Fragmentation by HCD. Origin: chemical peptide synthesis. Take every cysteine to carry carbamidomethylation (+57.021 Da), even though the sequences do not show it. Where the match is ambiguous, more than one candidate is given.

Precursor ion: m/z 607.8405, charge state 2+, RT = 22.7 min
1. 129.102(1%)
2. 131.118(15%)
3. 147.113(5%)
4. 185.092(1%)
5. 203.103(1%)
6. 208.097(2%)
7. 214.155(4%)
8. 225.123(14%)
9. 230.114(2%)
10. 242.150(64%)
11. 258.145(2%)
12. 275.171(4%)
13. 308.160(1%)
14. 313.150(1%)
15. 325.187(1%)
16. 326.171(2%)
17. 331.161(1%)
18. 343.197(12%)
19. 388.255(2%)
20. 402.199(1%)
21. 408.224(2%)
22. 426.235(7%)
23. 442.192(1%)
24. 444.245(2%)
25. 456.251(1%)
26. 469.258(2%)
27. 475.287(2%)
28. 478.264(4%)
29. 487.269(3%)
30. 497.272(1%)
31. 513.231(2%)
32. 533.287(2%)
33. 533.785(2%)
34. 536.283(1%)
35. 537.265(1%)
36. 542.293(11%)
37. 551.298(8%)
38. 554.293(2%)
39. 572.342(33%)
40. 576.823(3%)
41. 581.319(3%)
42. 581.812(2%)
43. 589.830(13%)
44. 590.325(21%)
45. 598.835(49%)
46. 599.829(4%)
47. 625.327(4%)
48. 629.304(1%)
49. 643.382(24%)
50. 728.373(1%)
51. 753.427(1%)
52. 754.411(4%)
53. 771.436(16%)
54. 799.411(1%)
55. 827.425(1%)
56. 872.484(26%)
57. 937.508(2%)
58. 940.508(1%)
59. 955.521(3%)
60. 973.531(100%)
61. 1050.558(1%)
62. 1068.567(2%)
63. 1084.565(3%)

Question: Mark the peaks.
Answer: 147.113: y(1) | 275.171: y(2) | 388.255: y(3) | 475.287: y(4) | 572.342: y(5) | 643.382: y(6) | 771.436: y(7) | 872.484: y(8) | 973.531: y(9) | 487.269: y(9)^2 | 551.298: y(10)^2 | 242.150: b(2) | 343.197: b(3) | 444.245: b(4) | 827.425: b(8) | 940.508: b(9) | 1068.567: b(10) | 129.102: y(1)-H2O | 258.145: y(2)-NH3 | 753.427: y(7)-H2O | 754.411: y(7)-NH3 | 955.521: y(9)-H2O | 478.264: y(9)-H2O^2 | 1084.565: y(10)-NH3 | 542.293: y(10)-H2O^2 | 225.123: b(2)-NH3 | 325.187: b(3)-H2O | 326.171: b(3)-NH3 | 426.235: b(4)-H2O | 554.293: b(5)-H2O | 625.327: b(6)-H2O | 1050.558: b(10)-H2O | 214.155: a(2) | 598.835: parent-H2O^2 | 185.092: internal PS | 203.103: internal TT | 230.114: internal QT | 313.150: internal QTT-H2O | 331.161: internal QTT | 402.199: internal TTQA

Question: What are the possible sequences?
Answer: {"LQTTQAPSLQK": 0.99}

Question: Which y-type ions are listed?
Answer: y1, y2, y3, y4, y5, y6, y7, y8, y9 and y10.

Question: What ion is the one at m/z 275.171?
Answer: It is y(2) at m/z 275.171: the last 2 residues (QK), charge 1+.

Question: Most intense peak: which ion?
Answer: m/z 973.531 is identified as y(9), representing the last 9 residues (TTQAPSLQK), charge 1+.

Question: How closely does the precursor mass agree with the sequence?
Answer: The m/z should be 607.8406 in theory, so the error is -0.2 ppm.